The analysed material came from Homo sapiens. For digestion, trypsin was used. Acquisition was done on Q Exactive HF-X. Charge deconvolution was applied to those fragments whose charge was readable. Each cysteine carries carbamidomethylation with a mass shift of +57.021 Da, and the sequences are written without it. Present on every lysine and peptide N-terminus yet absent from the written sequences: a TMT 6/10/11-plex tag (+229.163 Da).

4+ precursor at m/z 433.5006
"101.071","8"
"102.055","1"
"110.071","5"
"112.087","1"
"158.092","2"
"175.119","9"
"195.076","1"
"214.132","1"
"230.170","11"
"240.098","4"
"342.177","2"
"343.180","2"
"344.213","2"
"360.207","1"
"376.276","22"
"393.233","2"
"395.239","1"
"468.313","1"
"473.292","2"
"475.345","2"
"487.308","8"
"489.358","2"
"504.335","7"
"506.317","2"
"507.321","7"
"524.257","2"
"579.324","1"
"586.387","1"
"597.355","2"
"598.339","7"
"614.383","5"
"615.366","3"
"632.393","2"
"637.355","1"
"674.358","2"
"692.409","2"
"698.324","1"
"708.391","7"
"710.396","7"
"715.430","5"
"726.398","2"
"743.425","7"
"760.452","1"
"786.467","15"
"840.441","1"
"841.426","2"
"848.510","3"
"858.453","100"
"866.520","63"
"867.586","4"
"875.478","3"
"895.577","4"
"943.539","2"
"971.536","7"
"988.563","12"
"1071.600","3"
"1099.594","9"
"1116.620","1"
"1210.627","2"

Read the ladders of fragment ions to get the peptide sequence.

In neutral form, the 4+ precursor at m/z 433.5006 has a mass of 1729.973 Da.

y series (read from the C-terminus; start 19.018, water plus a proton):
y1 376.276: +357.258 = K(+229.16)
y2 504.335: +128.059 = Q
y3 632.393: +128.058 = Q
y4 760.452: +128.059 = Q
y6 988.563: +228.111 = a gap that could be D + L/I, or E + V, or M + P
Final y -> MH+: 742.42 = an unresolved gap

b series, read from the N-terminus, starting from a proton (1.007):
b? 614.383: +613.376 = an unresolved gap
b? 743.425: +129.042 = E
b? 858.453: +115.028 = D
b? 971.536: +113.083 = L/I
b? 1099.594: +128.058 = Q
Step from the final b ion to the whole peptide (MH+ - H2O): 613.38 = an unresolved gap

Result: <613.376>EDLQQQK, incomplete where a mass is shown. Leu and Ile weigh the same, so both are written L.

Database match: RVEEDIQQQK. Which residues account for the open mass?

- [+229.1629]-RVE: calculated 613.375, observed 613.376
The whole peptide comes to 1729.973 Da, against 1729.973 measured.

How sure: very high, 99%
Assigned peaks: 101.07 -> imm(Q), 102.06 -> imm(E), 112.09 -> imm(R-NH3), 230.17 -> intact tag, 376.28 -> y1, 468.31 -> b2-NH3, 487.31 -> y2-NH3, 504.34 -> y2, 586.39 -> a3, 597.36 -> b3-NH3, 614.38 -> b3, 615.37 -> y3-NH3, 632.39 -> y3, 715.43 -> a4, 726.40 -> b4-NH3, 743.43 -> b4, 760.45 -> y4, 840.44 -> b5-H2O, 841.43 -> b5-NH3, 858.45 -> b5, 943.54 -> a6, 971.54 -> b6, 988.56 -> y6, 1071.60 -> a7, 1099.59 -> b7, 1210.63 -> b8-NH3